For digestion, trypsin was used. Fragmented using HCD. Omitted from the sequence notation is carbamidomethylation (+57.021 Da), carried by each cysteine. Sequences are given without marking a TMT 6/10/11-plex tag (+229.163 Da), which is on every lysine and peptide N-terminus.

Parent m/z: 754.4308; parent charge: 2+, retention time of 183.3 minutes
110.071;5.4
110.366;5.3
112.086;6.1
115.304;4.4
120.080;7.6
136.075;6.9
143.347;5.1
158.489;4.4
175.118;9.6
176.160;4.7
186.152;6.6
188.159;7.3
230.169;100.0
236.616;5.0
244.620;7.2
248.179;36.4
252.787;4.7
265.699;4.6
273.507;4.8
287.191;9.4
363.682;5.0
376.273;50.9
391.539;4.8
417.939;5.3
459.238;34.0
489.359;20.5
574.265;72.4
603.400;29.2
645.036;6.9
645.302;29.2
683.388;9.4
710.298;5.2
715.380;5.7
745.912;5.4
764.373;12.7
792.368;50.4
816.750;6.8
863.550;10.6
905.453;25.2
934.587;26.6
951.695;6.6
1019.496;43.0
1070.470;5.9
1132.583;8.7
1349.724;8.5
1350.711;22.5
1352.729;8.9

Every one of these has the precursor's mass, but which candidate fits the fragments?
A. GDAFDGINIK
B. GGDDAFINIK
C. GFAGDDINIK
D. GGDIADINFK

B

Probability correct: 0.99
Fragment ions:
- 120.080: immonium F
- 230.169: cleaved tag
- 287.191: b1
- 376.273: y1
- 459.238: b3
- 489.359: y2
- 574.265: b4
- 603.400: y3
- 645.302: b5
- 745.912: precursor-NH3(2+)
- 764.373: a6
- 792.368: b6
- 863.550: y5
- 905.453: b7
- 934.587: y6
- 1019.496: b8
- 1132.583: b9